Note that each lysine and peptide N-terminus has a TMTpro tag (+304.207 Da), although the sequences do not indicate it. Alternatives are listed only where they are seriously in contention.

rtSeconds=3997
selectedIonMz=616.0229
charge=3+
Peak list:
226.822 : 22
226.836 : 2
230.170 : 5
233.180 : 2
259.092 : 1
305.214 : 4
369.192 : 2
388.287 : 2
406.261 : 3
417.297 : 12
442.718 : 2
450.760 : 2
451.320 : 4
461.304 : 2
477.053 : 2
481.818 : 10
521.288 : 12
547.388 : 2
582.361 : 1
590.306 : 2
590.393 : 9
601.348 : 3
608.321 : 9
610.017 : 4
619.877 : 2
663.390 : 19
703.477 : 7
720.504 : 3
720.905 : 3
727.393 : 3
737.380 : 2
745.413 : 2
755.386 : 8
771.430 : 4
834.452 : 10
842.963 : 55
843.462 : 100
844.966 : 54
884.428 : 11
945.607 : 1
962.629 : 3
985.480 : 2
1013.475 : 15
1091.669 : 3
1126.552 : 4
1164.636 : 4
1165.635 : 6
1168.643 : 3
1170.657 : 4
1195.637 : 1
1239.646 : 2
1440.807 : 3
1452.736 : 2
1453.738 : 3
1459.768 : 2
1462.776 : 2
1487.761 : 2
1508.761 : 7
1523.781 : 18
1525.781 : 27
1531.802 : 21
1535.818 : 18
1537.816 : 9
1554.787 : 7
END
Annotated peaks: 720.504 = y3+, 417.297 = y4++, 962.629 = y5+, 481.818 = y5++, 1091.669 = y6+, 619.877 = y7++, 663.390 = y8++, 1440.807 = y9+, 720.905 = y9++, 406.261 = b1+, 521.288 = b2+, 608.321 = b3+, 755.386 = b4+, 884.428 = b5+, 1013.475 = b6+, 1126.552 = b7+, 1239.646 = b8+, 590.393 = y2-NH3+, 703.477 = y3-NH3+, 945.607 = y5-NH3+, 590.306 = b3-H2O+, 737.380 = b4-H2O+, 727.393 = a4+, 985.480 = a6+, 610.017 = precursor-H2O+++, 305.214 = intact tag
Peptide matches:
- TDSFEEIIKR | 99%
Monoisotopic mass: 1845.0493 Da; Precursor error: -1.3 ppm; Explained intensity: 27%; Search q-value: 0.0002; Observed mass: 1845.047 Da; Order not shown by the fragments: K9-R10

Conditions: Species of origin: Bdellovibrio bacteriovorus HD100. Recorded for this sample: strain: HD100 and K-12 MG1655; material: cell pellet; genotype: wild type; medium: Ca/HEPES buffer. Protease for the digest: trypsin. Acquisition instrument: Orbitrap Fusion Lumos.